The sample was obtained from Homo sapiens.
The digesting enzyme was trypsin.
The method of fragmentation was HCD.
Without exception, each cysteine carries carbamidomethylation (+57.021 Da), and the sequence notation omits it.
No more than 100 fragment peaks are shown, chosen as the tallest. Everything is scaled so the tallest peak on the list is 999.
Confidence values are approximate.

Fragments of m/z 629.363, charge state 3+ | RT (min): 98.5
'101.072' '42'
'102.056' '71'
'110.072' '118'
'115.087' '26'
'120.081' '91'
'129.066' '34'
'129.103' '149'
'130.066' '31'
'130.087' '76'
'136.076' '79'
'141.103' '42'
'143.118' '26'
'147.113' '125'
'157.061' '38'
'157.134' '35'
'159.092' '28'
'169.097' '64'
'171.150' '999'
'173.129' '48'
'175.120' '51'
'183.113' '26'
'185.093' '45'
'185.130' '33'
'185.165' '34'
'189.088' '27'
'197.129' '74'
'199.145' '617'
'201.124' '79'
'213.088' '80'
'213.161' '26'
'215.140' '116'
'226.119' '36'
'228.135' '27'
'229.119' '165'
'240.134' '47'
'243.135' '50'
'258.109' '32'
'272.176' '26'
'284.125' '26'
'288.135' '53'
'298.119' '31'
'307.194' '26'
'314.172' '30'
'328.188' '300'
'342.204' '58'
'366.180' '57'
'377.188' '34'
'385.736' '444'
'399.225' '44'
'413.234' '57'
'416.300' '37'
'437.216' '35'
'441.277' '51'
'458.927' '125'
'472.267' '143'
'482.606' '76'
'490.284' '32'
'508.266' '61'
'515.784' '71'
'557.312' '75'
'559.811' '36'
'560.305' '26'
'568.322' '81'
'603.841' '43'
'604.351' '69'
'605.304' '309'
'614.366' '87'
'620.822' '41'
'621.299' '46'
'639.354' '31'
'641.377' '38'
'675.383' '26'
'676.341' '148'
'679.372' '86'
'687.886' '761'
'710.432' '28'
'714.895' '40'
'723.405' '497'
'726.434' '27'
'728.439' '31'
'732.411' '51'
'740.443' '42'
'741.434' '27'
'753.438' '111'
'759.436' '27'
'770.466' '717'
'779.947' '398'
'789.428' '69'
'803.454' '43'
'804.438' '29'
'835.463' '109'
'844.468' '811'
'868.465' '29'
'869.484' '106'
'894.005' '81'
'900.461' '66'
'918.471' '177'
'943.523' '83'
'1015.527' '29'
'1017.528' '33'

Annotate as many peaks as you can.
- 171.150: a2
- 844.468: y15^2+
- 687.886: y12^2+
- 770.466: y6
- 199.145: b2
- 723.405: y13^2+
- 385.736: y6^2+
- 779.947: y14^2+
- 605.304: internal-PAAHLD
- 328.188: b3
- 229.119: internal-VE
- 110.072: imm H
- 215.140: internal-EI-28
- 753.438: y6-17
- 835.463: y15-18^2+
- 679.372: y12-17^2+
- 568.322: y9^2+
- 894.005: y16^2+
- 213.088: internal-DP
- 201.124: internal-VE-28
- 102.056: imm E
- 169.097: internal-AP
- 342.204: internal-VEI
- 366.180: internal-HLD
- 175.120: y1
- 243.135: internal-EI
- 240.134: internal-APA
- 185.093: internal-DP-28
- 603.841: y10^2+
- 141.103: internal-AP-28
- 101.072: imm Q
- 714.895: y13-17^2+
- 226.119: internal-PQ
- 559.811: y9-17^2+
- 437.216: internal-AHLD
- 157.134: internal-IA-28
- 185.130: internal-IA
- 639.354: y11^2+
- 314.172: internal-EIA
- 868.465: y7-17

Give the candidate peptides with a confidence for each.
#1 VVEIAPAAHLDPQLRTR (confidence 99%)

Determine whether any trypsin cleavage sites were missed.
No cut occurred after R15, so the count is 1.